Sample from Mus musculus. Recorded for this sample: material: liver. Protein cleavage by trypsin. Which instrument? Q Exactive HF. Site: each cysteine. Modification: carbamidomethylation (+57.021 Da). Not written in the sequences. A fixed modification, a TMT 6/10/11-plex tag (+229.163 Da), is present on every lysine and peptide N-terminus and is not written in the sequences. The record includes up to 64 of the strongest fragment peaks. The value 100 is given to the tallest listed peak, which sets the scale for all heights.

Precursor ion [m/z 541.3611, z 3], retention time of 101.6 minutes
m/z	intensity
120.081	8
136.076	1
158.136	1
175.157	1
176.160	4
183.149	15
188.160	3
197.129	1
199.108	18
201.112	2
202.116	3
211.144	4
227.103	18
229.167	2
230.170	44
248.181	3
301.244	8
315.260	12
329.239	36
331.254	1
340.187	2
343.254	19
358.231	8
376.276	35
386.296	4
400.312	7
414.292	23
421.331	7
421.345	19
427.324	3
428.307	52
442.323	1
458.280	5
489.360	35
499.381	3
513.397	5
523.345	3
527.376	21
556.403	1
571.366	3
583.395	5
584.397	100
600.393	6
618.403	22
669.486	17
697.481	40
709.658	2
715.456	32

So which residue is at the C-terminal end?
Lysine, i.e. K.

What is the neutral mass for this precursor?
Result 1621.061 Da; calc: (m/z − 1.00728) × 3.

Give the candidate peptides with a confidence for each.
IALGIPLPEIK, probability 0.99

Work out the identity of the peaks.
[(584.397, "b4"), (230.170, "intact tag"), (697.481, "b5"), (376.276, "y1"), (489.360, "y2"), (715.456, "y4"), (414.292, "b2"), (618.403, "y3"), (527.376, "b3"), (343.254, "b1"), (199.108, "int(PE-CO)"), (227.103, "int(PE)"), (669.486, "a5"), (183.149, "int(IP-CO)"), (315.260, "a1"), (358.231, "y4++"), (600.393, "y3-H2O"), (211.144, "int(IP)"), (386.296, "a2"), (499.381, "a3"), (340.187, "int(LPE)"), (556.403, "a4")]

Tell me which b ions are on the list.
b1, b2, b3, b4 and b5.